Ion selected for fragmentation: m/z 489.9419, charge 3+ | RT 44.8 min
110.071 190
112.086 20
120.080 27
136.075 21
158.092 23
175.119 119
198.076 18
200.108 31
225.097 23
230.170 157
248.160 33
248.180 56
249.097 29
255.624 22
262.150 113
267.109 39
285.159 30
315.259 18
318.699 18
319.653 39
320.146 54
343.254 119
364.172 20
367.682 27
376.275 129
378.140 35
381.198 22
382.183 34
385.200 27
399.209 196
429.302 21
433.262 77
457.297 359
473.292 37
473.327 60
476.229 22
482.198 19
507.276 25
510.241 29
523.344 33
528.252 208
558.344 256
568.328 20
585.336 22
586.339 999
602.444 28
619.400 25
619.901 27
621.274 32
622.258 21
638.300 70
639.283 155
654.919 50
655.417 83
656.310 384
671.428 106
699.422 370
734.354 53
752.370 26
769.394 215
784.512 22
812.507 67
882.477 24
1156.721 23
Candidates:
  (tmt)-LNELLQEHSR	secure, 99%
Mods: a TMT 6/10/11-plex tag on the N-terminus | Formula: C60[13C]4H107N18[15N]O20 | Monoisotopic mass: 1466.8044 Da | Precursor mass error: -0.4 ppm | Cleavages seen: 9 of 9 | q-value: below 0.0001 | Protein match: Solute carrier family 12 member 1 (Slc12a1, P55014) | Position in protein: 1035-1044 | Measured neutral mass: 1466.804 Da | Order not fixed by the main ion series: none
Marked peaks: 110.071 is H immonium | 112.086 is R-NH3 immonium | 158.092 is y1-NH3 | 175.119 is y1 | 200.108 is y3²⁺ | 225.097 is internal-HS | 230.170 is intact tag | 249.097 is internal-EH-H2O | 255.624 is y4-H2O²⁺ | 262.150 is y2 | 267.109 is internal-EH | 315.259 is a1 | 319.653 is y5-H2O²⁺ | 320.146 is y5-NH3²⁺ | 343.254 is b1 | 381.198 is y3-H2O | 382.183 is y3-NH3 | 385.200 is y6²⁺ | 399.209 is y3 | 429.302 is a2 | 457.297 is b2 | 482.198 is internal-QEHS | 510.241 is y4-H2O | 528.252 is y4 | 558.344 is a3 | 568.328 is b3-H2O | 586.339 is b3 | 638.300 is y5-H2O | 639.283 is y5-NH3 | 656.310 is y5 | 671.428 is a4 | 699.422 is b4 | 752.370 is y6-NH3 | 769.394 is y6 | 784.512 is a5 | 812.507 is b5 | 882.477 is y7

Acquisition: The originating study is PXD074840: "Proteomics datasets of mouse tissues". Sampled organism(s): Mus musculus. Tissue-resolved proteome and N-glycoproteome atlas of adult male and female C57BL/6N mice across many tissues. Each tissue was analysed as a TMT 11-plex set of five males and five females plus a pooled reference. The proteins were cleaved with trypsin. Data were collected with HCD fragmentation on Orbitrap Exploris 240.